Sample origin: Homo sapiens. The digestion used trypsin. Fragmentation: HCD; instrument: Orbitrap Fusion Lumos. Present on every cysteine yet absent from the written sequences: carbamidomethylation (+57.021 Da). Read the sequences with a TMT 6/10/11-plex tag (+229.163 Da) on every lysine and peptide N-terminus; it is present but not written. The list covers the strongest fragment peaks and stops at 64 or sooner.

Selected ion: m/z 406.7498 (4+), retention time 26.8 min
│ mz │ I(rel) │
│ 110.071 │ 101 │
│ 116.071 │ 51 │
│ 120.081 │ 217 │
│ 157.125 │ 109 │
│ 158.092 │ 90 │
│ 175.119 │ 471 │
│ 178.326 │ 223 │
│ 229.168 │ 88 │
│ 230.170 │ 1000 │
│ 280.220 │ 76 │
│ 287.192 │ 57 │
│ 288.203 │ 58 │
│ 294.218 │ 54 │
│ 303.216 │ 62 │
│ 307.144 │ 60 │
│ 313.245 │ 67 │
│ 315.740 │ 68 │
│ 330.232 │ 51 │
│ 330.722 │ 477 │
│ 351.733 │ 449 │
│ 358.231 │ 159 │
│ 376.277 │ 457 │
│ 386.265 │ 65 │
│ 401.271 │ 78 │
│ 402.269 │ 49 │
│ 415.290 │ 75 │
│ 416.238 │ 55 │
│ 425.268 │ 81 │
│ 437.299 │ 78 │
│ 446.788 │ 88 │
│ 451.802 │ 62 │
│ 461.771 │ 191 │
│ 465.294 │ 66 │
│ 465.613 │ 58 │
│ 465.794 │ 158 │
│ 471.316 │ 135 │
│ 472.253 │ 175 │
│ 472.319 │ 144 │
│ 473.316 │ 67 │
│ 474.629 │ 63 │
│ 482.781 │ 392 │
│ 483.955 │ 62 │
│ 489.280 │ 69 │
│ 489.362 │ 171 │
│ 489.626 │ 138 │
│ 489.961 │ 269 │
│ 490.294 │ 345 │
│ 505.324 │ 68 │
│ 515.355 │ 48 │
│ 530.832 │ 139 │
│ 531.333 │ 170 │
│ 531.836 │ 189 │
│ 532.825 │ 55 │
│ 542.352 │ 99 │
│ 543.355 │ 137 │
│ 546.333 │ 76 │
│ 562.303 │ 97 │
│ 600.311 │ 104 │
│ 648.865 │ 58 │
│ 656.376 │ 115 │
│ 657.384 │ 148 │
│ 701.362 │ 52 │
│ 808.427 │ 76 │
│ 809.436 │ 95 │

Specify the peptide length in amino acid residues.
Its length is 7 residues.

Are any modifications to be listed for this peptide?
None to report.

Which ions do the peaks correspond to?
175.119: y1 +R, 330.722: y3 2+ +QK, 461.771: y5 2+ +FD, 294.218: b1 2+ +K, 351.733: b2 2+ +D, 425.268: b3 2+ +F, 482.781: b4 2+ +D, 158.092: y1-NH3, 515.355: y2-NH3, 120.081: F immonium, 230.170: cleaved tag

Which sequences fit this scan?
KDFDQKR, 95%

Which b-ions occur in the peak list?
b1, b2, b3 and b4.

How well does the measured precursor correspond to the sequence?
The calculated m/z comes out at 406.7501, for an error of -0.7 ppm.

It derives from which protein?
Ribosomal oxygenase 2 (RIOX2, Q8IUF8), residues 126 to 132.